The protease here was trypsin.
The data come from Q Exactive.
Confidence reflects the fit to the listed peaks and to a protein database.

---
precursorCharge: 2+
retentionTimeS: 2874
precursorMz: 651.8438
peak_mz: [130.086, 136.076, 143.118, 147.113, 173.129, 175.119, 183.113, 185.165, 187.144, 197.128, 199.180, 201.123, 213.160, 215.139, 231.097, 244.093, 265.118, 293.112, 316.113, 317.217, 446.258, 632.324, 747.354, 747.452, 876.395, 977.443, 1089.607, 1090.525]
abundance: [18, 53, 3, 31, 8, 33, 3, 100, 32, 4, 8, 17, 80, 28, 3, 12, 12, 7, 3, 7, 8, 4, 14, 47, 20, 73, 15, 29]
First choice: VLITEDADEAVK 0.99
Formula: C56H95N13O22; Theoretical neutral mass: 1301.6715 Da; Precursor error: +1.2 ppm; Intensity explained: 67%; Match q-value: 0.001; Order not shown by the fragments: V1-L2, A7-D8, A10-V11
Peak labels:
mz,ion
147.113,y1
317.217,y3
446.258,y4
632.324,y6
747.354,y7
876.395,y8
977.443,y9
1090.525,y10
213.160,b2
130.086,y1-NH3
185.165,a2
187.144,int IT-CO
197.128,int IT-H2O
215.139,int IT
231.097,int TE
316.113,int EDA